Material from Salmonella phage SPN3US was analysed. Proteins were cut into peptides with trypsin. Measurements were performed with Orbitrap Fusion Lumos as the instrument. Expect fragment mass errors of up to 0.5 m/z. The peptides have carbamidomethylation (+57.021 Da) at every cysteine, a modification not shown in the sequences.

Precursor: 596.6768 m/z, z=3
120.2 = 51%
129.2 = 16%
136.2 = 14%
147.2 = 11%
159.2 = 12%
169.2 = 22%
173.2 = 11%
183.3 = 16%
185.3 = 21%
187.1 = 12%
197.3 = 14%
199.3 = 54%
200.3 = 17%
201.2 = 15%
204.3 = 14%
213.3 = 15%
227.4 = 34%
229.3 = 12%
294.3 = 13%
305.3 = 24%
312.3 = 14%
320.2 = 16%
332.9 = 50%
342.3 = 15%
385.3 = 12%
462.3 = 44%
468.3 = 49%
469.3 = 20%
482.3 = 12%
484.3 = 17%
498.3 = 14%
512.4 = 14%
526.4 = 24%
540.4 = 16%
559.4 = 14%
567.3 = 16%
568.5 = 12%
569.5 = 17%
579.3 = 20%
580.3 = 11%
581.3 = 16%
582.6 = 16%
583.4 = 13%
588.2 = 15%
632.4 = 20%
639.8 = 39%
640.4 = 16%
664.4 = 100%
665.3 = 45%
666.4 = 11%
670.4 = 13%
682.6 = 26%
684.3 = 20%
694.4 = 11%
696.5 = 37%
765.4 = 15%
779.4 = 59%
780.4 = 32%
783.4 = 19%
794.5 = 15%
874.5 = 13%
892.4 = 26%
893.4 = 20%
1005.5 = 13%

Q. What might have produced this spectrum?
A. LLASLEGVLLDPVYTGK (very strong)

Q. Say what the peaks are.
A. 147.2 (y1); 204.3 (y2); 305.3 (y3); 468.3 (y4); 567.3 (y5); 664.4 (y6); 332.9 (y6^2); 779.4 (y7); 892.4 (y8); 1005.5 (y9); 581.3 (y11^2); 227.4 (b2); 385.3 (b4); 498.3 (b5); 684.3 (b7); 783.4 (b8); 187.1 (y2-NH3); 199.3 (a2); 136.2 (Imm-Y); 469.3 (y4 isotope); 665.3 (y6 isotope); 780.4 (y7 isotope)